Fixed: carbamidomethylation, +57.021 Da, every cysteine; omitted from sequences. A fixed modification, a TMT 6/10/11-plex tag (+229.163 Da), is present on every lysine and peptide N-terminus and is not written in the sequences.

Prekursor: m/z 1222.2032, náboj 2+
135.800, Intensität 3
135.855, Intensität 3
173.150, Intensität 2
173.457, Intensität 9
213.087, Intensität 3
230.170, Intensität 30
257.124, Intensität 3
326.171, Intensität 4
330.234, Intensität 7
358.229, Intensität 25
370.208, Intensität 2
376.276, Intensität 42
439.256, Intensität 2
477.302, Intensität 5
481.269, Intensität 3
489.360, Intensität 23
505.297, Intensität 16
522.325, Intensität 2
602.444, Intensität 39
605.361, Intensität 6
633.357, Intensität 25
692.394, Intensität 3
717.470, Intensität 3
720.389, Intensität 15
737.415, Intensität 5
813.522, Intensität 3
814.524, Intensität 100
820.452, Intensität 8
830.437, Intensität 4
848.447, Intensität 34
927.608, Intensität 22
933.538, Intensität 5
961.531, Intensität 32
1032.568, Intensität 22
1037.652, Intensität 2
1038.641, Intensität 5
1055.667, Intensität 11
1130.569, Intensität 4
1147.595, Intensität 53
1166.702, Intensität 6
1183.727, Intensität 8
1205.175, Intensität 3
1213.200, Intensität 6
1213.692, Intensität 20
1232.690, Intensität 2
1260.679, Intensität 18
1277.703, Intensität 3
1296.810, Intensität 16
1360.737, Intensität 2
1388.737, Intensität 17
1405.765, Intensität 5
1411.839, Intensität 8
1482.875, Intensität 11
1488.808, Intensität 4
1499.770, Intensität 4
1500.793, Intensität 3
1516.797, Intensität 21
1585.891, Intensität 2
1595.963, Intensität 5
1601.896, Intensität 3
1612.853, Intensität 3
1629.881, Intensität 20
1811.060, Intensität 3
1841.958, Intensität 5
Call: QFQSQLADLQQLPDILK
P(correct): 99%
Chemical formula: C105[13C]8H185N25[15N]2O32 | Monoisotopic mass: 2442.3888 Da | Mass error: +1.2 ppm | Explained intensity: 94% | Bond coverage: 16 of 16 | Species: Homo sapiens | Order not shown by the fragments: none
Matched peaks:
135.800, Intensität 3 <unassigned>
135.855, Intensität 3 <unassigned>
173.150, Intensität 2 <unassigned>
173.457, Intensität 9 <unassigned>
213.087, Intensität 3 <internal-PD>
230.170, Intensität 30 <tag ion>
257.124, Intensität 3 <internal-QQ>
326.171, Intensität 4 <internal-LPD>
330.234, Intensität 7 <a1>
358.229, Intensität 25 <b1>
370.208, Intensität 2 <internal-LQQ>
376.276, Intensität 42 <y1>
439.256, Intensität 2 <internal-LPDI>
477.302, Intensität 5 <a2>
481.269, Intensität 3 <unassigned>
489.360, Intensität 23 <y2>
505.297, Intensität 16 <b2>
522.325, Intensität 2 <unassigned>
602.444, Intensität 39 <y3>
605.361, Intensität 6 <a3>
633.357, Intensität 25 <b3>
692.394, Intensität 3 <a4>
717.470, Intensität 3 <y4>
720.389, Intensität 15 <b4>
737.415, Intensität 5 <unassigned>
813.522, Intensität 3 <unassigned>
814.524, Intensität 100 <y5>
820.452, Intensität 8 <a5>
830.437, Intensität 4 <b5-H2O>
848.447, Intensität 34 <b5>
927.608, Intensität 22 <y6>
933.538, Intensität 5 <a6>
961.531, Intensität 32 <b6>
1032.568, Intensität 22 <b7>
1037.652, Intensität 2 <y7-H2O>
1038.641, Intensität 5 <y7-NH3>
1055.667, Intensität 11 <y7>
1130.569, Intensität 4 <b8-NH3>
1147.595, Intensität 53 <b8>
1166.702, Intensität 6 <y8-NH3>
1183.727, Intensität 8 <y8>
1205.175, Intensität 3 <unassigned>
1213.200, Intensität 6 <prec-H2O²⁺>
1213.692, Intensität 20 <prec-NH3²⁺>
1232.690, Intensität 2 <a9>
1260.679, Intensität 18 <b9>
1277.703, Intensität 3 <unassigned>
1296.810, Intensität 16 <y9>
1360.737, Intensität 2 <a10>
1388.737, Intensität 17 <b10>
1405.765, Intensität 5 <unassigned>
1411.839, Intensität 8 <y10>
1482.875, Intensität 11 <y11>
1488.808, Intensität 4 <a11>
1499.770, Intensität 4 <b11-NH3>
1500.793, Intensität 3 <unassigned>
1516.797, Intensität 21 <b11>
1585.891, Intensität 2 <unassigned>
1595.963, Intensität 5 <y12>
1601.896, Intensität 3 <a12>
1612.853, Intensität 3 <b12-NH3>
1629.881, Intensität 20 <b12>
1811.060, Intensität 3 <y14>
1841.958, Intensität 5 <b14>

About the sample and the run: Species of origin: Homo sapiens. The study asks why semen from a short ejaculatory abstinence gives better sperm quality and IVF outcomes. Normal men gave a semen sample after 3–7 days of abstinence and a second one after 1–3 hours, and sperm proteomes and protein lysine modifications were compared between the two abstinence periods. Recorded for this sample: material: sperm from semen; clinical group: normal. The proteins underwent trypsin digestion. The instrument in this experiment was Orbitrap Fusion; ions were fragmented by HCD.